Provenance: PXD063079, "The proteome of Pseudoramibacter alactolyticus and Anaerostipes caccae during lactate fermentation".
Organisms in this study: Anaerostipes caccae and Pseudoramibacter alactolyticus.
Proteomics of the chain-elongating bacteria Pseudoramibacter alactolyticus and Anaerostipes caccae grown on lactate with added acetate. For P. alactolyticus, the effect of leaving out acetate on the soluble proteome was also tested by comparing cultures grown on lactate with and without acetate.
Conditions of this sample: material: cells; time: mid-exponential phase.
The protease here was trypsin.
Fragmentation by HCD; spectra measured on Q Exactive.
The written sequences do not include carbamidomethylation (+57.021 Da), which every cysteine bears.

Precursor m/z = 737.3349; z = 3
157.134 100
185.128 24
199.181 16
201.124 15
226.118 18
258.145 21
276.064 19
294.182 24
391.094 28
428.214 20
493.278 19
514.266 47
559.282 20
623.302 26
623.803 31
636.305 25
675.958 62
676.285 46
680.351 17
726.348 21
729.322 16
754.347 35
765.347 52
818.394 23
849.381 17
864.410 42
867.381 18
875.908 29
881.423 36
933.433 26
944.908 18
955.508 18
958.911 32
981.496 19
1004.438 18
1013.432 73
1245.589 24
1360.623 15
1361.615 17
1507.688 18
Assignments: 294.182 -> y2; 514.266 -> y4; 726.348 -> y6; 1245.589 -> y10; 623.302 -> y10^2; 1360.623 -> y11; 1507.688 -> y12; 754.347 -> y12^2; 818.394 -> y13^2; 875.908 -> y14^2; 1013.432 -> y16^2; 675.958 -> y16^3; 185.128 -> b2; 958.911 -> b16^2; 1004.438 -> y16-H2O^2; 157.134 -> a2; 276.064 -> int. CD; 391.094 -> int. CDD; 623.803 -> y10^2 13C; 1361.615 -> y11 13C
Match: AICDDKFDSFERPN(deam)GYFK
Estimated confidence: 0.98
Could also be: n/a
Formula: C99H140N24O32S | Calculated monoisotopic mass: 2208.9786 Da | Precursor mass error: +1.9 ppm | Explained intensity: 58% | Backbone bonds with an ion: 9 of 17 | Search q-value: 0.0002 | Protein: 2,3-bisphosphoglycerate-independent phosphoglycerate mutase (gpmI, B0MGC9) | Taxon: Anaerostipes caccae | Measured neutral mass: 2208.983 Da | Order not shown by the fragments: A1-I2, C3-D4, S9-R12, P13-N14, G15-Y16, F17-K18